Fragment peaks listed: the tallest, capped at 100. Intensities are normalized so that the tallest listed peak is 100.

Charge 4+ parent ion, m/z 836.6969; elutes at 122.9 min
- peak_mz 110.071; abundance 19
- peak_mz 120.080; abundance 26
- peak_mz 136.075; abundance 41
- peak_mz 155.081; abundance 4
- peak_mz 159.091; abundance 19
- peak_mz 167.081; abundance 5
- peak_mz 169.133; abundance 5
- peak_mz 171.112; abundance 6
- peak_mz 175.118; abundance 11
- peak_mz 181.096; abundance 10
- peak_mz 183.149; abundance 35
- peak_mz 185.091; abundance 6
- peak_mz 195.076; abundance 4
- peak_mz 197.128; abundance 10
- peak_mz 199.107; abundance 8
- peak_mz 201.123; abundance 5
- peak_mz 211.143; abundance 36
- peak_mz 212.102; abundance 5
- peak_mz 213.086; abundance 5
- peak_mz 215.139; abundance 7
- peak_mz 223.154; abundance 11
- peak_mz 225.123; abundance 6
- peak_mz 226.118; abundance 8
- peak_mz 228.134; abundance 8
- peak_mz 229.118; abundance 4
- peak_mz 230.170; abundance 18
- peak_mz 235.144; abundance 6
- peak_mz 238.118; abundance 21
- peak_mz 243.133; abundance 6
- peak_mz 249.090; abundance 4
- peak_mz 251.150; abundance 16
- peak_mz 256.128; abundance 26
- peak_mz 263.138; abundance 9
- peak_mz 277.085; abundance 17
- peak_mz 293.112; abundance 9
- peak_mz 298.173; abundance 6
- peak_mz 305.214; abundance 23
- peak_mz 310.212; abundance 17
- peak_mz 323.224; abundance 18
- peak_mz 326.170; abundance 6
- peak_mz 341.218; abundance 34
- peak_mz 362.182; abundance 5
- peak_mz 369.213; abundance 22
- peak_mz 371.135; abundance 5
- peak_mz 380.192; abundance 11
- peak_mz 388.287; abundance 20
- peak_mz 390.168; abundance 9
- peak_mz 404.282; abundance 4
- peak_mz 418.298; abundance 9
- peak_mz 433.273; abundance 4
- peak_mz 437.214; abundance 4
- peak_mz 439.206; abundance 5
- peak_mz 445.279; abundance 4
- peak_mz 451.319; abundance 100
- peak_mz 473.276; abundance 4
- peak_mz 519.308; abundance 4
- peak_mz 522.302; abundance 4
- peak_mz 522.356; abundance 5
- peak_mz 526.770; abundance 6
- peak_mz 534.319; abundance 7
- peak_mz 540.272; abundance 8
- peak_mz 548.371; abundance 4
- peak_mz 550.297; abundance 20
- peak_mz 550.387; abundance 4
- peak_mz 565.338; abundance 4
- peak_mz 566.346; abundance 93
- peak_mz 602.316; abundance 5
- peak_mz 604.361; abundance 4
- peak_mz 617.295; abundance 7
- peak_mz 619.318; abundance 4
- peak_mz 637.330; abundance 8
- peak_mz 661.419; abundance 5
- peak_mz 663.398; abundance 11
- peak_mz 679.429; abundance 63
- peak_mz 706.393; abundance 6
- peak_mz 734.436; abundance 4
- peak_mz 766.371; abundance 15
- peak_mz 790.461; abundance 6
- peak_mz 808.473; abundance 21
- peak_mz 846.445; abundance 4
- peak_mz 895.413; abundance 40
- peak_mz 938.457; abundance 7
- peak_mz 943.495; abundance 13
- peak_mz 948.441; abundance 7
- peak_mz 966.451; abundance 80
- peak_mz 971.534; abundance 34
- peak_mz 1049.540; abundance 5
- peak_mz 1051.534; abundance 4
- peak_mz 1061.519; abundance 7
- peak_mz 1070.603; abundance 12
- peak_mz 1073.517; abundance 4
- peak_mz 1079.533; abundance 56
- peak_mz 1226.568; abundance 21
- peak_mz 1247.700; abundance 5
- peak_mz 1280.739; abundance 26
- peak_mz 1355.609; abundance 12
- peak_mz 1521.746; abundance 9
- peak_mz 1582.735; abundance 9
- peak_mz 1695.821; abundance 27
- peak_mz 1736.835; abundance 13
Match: HLEGLSEEAIM(+15.99)ELNLPTGIPIVYELDK(+304.21)
Probability correct: 99%
Formula: C144[13C]7H244N32[15N]2O48S; Monoisotopic mass: 3342.7594 Da; Error: -0.3 ppm; Matched intensity: 78%; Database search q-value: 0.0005; Protein match: Phosphoglycerate mutase 1 (Pgam1, Q9DBJ1); Location: 196-222; Observed mass: 3342.758 Da; Residues whose order the peaks leave open: H1-L2, L13-N14, P16-I19, P20-I21
Annotated peaks: 110.071: imm(H), 136.075: imm(Y), 171.112: int(GL), 181.096: int(PT-H2O), 183.149: int(LP-CO), 199.107: int(PT), 201.123: int(LS), 211.143: int(LP), 215.139: int(LE-CO), 223.154: a2, 225.123: int(LE-H2O), 228.134: int(LN), 229.118: int(LD), 235.144: int(VY-CO), 238.118: int(PTG-H2O), 243.133: int(LE), 249.090: int(M(+15.99)E-CO), 251.150: b2, 256.128: int(PTG), 263.138: int(VY), 277.085: int(M(+15.99)E), 293.112: int(YE), 305.214: cleaved tag, 310.212: int(PIV), 341.218: int(LNL), 362.182: b3-H2O, 369.213: int(LPTG), 380.192: b3, 390.168: int(IM(+15.99)E), 437.214: b4, 439.206: b8-H2O^2, 451.319: y1, 473.276: int(PIVY), 522.302: a5, 540.272: b10^2, 550.297: b5, 566.346: y2, 602.316: int(PIVYE), 619.318: b6-H2O, 637.330: b6, 661.419: y3-H2O, 679.429: y3, 766.371: b7, 790.461: y4-H2O, 808.473: y4, 895.413: b8, 938.457: b17-H2O^2, 948.441: b9-H2O, 966.451: b9, 971.534: y5, 1051.534: a10, 1061.519: b10-H2O, 1070.603: y6, 1079.533: b10, 1226.568: b11, 1280.739: y8, 1355.609: b12, 1582.735: b14, 1695.821: b15

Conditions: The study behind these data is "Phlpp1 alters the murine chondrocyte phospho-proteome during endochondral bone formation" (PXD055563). Sample source (organism): Mus musculus. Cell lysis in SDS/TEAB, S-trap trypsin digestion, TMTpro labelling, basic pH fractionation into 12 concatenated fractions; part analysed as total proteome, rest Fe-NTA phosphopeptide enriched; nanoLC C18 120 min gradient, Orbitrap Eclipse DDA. Sample conditions: material: chondrocytes; extract: total protein (unenriched); fraction: 11. Digested with trypsin.